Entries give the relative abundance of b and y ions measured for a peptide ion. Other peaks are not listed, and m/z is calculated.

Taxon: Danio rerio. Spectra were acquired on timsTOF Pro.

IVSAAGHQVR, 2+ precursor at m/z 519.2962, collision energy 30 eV
<pre>
213.16, 4 [b2+]
274.19, 8 [y2+]
300.19, 8 [b3+]
371.23, 4 [b4+]
402.25, 19 [y3+]
442.27, 4 [b5+]
499.29, 1 [b6+]
539.30, 22 [y4+]
596.33, 66 [y5+]
636.35, 2 [b7+]
667.36, 67 [y6+]
738.40, 32 [y7+]
764.40, 6 [b8+]
825.43, 100 [y8+]
924.50, 8 [y9+]
</pre>

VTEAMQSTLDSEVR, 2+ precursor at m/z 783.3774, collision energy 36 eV
<pre>
330.17, 92 [b3+]
401.20, 73 [b4+]
490.26, 50 [y4+]
532.24, 22 [b5+]
605.29, 100 [y5+]
660.30, 40 [b6+]
718.37, 62 [y6+]
819.42, 80 [y7+]
906.45, 22 [y8+]
961.47, 75 [b9+]
1034.51, 100 [y9+]
1236.59, 30 [y11+]
1365.63, 92 [y12+]
</pre>

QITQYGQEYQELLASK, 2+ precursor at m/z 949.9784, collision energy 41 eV
<pre>
234.14, 16 [y2+]
242.15, 16 [b2+]
305.18, 100 [y3+]
343.20, 73 [b3+]
418.27, 36 [y4+]
471.26, 39 [b4+]
531.35, 16 [y5+]
634.32, 45 [b5+]
660.39, 42 [y6+]
691.34, 31 [b6+]
788.45, 16 [y7+]
948.44, 24 [b8+]
951.51, 88 [y8+]
1080.56, 13 [y9+]
1111.51, 6 [b9+]
1208.62, 7 [y10+]
1428.70, 7 [y12+]
1657.81, 8 [y14+]
</pre>

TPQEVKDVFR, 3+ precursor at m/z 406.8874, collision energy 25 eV
<pre>
268.64, 13 [y4++]
322.19, 33 [y2+]
327.17, 10 [b3+]
332.69, 30 [y5++]
382.23, 19 [y6++]
421.26, 100 [y3+]
446.75, 13 [y7++]
456.21, 20 [b4+]
510.78, 24 [y8++]
536.28, 70 [y4+]
555.28, 19 [b5+]
559.30, 26 [y9++]
664.38, 40 [y5+]
763.45, 20 [y6+]
798.40, 13 [b7+]
892.49, 15 [y7+]
1020.55, 3 [y8+]
</pre>